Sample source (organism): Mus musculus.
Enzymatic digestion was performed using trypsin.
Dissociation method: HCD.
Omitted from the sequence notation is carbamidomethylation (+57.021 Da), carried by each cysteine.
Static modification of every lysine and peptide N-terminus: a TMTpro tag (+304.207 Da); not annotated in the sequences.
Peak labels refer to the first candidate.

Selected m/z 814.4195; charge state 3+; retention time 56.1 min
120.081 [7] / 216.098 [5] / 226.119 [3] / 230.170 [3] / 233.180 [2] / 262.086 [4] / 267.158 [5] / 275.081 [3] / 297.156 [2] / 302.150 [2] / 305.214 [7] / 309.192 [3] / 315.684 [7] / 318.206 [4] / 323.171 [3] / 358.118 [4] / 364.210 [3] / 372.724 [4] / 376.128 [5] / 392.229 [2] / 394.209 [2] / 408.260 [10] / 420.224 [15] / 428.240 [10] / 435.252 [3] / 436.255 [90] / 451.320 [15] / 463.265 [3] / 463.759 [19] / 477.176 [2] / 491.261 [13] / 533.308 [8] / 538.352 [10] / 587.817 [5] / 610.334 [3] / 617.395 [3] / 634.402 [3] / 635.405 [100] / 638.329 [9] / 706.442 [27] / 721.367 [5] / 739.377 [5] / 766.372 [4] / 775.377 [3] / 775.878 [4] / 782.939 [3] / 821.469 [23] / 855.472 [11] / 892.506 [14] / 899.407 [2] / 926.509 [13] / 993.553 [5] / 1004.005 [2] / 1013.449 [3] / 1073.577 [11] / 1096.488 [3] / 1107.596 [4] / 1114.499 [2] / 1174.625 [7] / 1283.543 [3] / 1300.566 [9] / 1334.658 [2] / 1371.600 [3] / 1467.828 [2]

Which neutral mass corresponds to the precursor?
That works out to 2440.237 Da: (m/z − 1.00728) × 3.

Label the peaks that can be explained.
451.320,y1
538.352,y2
635.405,y3
318.206,y3++
706.442,y4
821.469,y5
892.506,y6
993.553,y7
1107.596,y8
436.255,b1
533.308,b2
855.472,b5
926.509,b6
1073.577,b7
1174.625,b8
1334.658,b9
617.395,y3-H2O
408.260,a1
216.098,int NT
226.119,int PQ
262.086,int TC
275.081,int CN
297.156,int PQA
323.171,int PPQ
358.118,int TCN-H2O
376.128,int TCN
394.209,int PPQA
420.224,int PPPQ
477.176,int TCNT
491.261,int PPPQA
638.329,int PPPQAF
120.081,imm. F
305.214,tag ion

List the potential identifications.
MPPPQAFTCNTADAPSK
Certainty: 0.99

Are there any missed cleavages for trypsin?
There are none.

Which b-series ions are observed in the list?
b1, b2, b5, b6, b7, b8 and b9.

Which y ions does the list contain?
y1, y2, y3, y4, y5, y6, y7 and y8.

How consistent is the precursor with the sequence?
Theoretical m/z 814.4198; mass error -0.4 ppm.